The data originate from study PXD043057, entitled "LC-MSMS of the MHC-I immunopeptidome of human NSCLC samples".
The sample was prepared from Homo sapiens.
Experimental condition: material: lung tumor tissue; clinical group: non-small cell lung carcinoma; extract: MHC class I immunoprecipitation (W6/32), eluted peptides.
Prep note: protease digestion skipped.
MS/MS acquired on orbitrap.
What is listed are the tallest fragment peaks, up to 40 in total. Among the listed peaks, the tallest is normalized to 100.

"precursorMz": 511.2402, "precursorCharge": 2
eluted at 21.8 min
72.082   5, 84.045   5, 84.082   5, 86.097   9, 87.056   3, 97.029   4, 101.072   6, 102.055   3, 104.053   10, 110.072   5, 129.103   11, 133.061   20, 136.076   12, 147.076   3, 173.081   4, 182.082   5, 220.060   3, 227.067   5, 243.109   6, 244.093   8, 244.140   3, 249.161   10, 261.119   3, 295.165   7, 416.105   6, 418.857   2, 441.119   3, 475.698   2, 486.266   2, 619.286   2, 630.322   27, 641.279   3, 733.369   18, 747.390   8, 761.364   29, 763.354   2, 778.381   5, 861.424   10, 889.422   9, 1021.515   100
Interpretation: SRLESGMQN (99%)
Mods: none
Elemental formula: C39H68N14O16S
Calculated monoisotopic mass: 1020.4658 Da
Backbone bonds with an ion: 5 of 8
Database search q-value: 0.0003
Source protein: Keratin, type II cytoskeletal 8 (KRT8, P05787)
Location: 400-408
Taxon: Homo sapiens
Stretches of unproven order: S1-R2, L3-E4, S5-G6
Fragment annotation:
72.082   5 ?, 84.045   5 Imm-E-H2O, 84.082   5 ?, 86.097   9 Imm-L/I, 87.056   3 Imm-N, 97.029   4 ?, 101.072   6 Imm-Q, 102.055   3 Imm-E, 104.053   10 Imm-M, 110.072   5 ?, 129.103   11 ?, 133.061   20 y1+, 136.076   12 ?, 147.076   3 ?, 173.081   4 ?, 182.082   5 ?, 220.060   3 ?, 227.067   5 ?, 243.109   6 y2-H2O+, 244.093   8 y2-NH3+, 244.140   3 b2+, 249.161   10 ?, 261.119   3 y2+, 295.165   7 ?, 416.105   6 ?, 418.857   2 ?, 441.119   3 ?, 475.698   2 ?, 486.266   2 b4+, 619.286   2 ?, 630.322   27 b6+, 641.279   3 ?, 733.369   18 a7+, 747.390   8 ?, 761.364   29 b7+, 763.354   2 ?, 778.381   5 ?, 861.424   10 a8+, 889.422   9 b8+, 1021.515   100 ?